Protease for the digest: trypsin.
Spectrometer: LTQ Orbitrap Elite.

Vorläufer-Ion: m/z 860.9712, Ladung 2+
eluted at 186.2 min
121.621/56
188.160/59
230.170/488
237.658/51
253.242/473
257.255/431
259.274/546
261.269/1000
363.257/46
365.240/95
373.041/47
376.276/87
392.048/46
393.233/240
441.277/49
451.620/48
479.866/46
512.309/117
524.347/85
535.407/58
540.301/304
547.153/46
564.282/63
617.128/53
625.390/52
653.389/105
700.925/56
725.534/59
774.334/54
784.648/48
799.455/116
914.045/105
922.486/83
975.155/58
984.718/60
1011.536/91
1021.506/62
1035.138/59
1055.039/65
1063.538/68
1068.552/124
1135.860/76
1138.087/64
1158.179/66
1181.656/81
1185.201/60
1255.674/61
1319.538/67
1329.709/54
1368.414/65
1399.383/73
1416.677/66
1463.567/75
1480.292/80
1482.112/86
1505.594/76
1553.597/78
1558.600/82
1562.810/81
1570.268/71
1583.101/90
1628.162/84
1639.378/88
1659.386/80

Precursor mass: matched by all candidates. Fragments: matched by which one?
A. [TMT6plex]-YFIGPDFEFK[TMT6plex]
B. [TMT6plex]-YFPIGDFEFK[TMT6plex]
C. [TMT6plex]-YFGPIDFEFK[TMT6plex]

A fits best.

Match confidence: very strong
Fragment ions: 376.276 = y1 +K[TMT6plex] | 799.455 = y4 +FEF | 1011.536 = y6 +PD | 1068.552 = y7 +G | 393.233 = b1 +[TMT6plex]-Y | 540.301 = b2 +F | 653.389 = b3 +I | 922.486 = b6 +GPD | 365.240 = a1 | 512.309 = a2 | 625.390 = a3 | 230.170 = cleaved tag